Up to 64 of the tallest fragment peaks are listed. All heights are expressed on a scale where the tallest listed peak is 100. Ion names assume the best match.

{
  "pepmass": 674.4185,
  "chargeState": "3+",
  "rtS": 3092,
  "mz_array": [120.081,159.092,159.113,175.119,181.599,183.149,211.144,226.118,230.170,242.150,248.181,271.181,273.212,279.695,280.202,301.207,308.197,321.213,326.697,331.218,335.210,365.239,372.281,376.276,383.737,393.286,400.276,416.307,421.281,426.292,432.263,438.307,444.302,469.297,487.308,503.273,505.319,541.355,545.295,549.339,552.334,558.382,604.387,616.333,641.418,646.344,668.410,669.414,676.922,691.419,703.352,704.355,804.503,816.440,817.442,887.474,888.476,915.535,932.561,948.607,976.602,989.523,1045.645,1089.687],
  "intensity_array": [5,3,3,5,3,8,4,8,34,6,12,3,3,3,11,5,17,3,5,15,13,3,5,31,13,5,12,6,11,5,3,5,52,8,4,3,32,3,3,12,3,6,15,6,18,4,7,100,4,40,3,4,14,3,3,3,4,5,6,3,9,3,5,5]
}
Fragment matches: 376.28 y(1), 505.32 y(2), 604.39 y(3), 691.42 y(4), 804.50 y(5), 932.56 y(6), 1045.65 y(7), 676.92 y(10)(2+), 331.22 b(1), 444.30 b(2), 541.36 b(3), 669.41 b(4), 976.60 b(7), 1089.69 b(8), 487.31 y(2)-H2O, 915.54 y(6)-NH3, 426.29 b(2)-H2O, 416.31 a(2), 641.42 a(4), 948.61 a(7), 668.41 precursor-H2O(3+), 183.15 int(IP-CO), 211.14 int(IP), 226.12 int(PQ), 242.15 int(LQ), 308.20 int(PPI), 421.28 int(PPIL), 549.34 int(PPILQ), 230.17 intact tag
Candidate: [TMT6plex]-TIPQPPILQLSVEK[TMT6plex]
Estimated confidence: 0.99
Elemental formula: C88[13C]8H163N19[15N]2O25
Precursor mass error: -0.1 ppm
Matched intensity: 73%
Bond coverage: 11 of 13
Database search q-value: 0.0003
Protein match: SEC24 homolog A, COPII coat complex component (Sec24a, D3ZZA8)
Organism: Rattus norvegicus
Observed mass: 2020.234 Da

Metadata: Material from Rattus norvegicus was analysed. Recorded for this sample: material: whole brain. Digested with trypsin. Measured on Orbitrap Fusion (HCD).